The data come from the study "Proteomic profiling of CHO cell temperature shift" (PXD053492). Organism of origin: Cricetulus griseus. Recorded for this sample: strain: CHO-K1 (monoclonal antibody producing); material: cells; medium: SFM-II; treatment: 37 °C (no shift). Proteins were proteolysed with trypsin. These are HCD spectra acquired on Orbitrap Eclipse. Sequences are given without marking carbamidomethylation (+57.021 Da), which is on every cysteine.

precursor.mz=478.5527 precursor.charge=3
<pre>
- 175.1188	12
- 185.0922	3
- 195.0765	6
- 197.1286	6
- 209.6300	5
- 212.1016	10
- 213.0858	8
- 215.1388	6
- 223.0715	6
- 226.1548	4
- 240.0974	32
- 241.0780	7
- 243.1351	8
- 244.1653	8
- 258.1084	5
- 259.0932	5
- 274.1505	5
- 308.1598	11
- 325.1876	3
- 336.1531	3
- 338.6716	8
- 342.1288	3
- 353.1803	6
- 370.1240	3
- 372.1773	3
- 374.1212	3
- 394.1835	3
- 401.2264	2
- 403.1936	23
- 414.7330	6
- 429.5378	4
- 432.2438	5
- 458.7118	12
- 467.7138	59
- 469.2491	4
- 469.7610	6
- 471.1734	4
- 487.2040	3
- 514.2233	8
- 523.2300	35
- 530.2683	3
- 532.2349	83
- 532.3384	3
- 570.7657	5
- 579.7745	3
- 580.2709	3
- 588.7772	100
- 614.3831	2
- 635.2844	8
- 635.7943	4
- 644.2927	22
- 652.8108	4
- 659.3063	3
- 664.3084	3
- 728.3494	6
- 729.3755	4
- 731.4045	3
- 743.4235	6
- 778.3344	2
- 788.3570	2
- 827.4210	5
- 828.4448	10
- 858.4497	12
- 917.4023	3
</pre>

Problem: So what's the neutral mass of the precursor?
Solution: From (m/z − 1.00728) × 3 we get 1432.636 Da.

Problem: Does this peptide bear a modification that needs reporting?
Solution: No, nothing to report.

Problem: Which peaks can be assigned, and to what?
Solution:
ion	m/z
y1 +R	175.1188
y3++ +SR	209.6300
y4++ +E	274.1505
y5++ +E	338.6716
y6++ +E	403.1936
y7++ +E	467.7138
y8++ +E	532.2349
y9++ +L	588.7772
y10++ +Q	652.8108
b2 +EQ	258.1084
y3-NH3	401.2264
y4-NH3	530.2683
y5-NH3	659.3063
y6-NH3	788.3570
y6-H2O++	394.1835
y7-NH3	917.4023
y7-H2O++	458.7118
y8-H2O++	523.2300
y9-H2O++	579.7745
y10-NH3++	644.2927
b2-H2O	240.0974
b3-H2O	353.1803
int. LE-CO	215.1388
int. LE	243.1351
int. EE	259.0932
int. LEE	372.1773
y9-H2O++ isotope	580.2709

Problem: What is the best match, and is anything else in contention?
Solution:
#1 EQLEEEEESRR (almost certain, 99%)

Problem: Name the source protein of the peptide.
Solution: Myosin-9 (H671_2g5970, A0A061IEH1), residues 1372 to 1382; it is shared, with other genes numbering 2.

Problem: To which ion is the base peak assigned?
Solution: The ion at m/z 588.7772 is y9++, corresponding to the last 9 residues (LEEEEESRR), charge 2+.

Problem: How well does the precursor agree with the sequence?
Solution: Expected m/z 478.5549; deviation -4.7 ppm.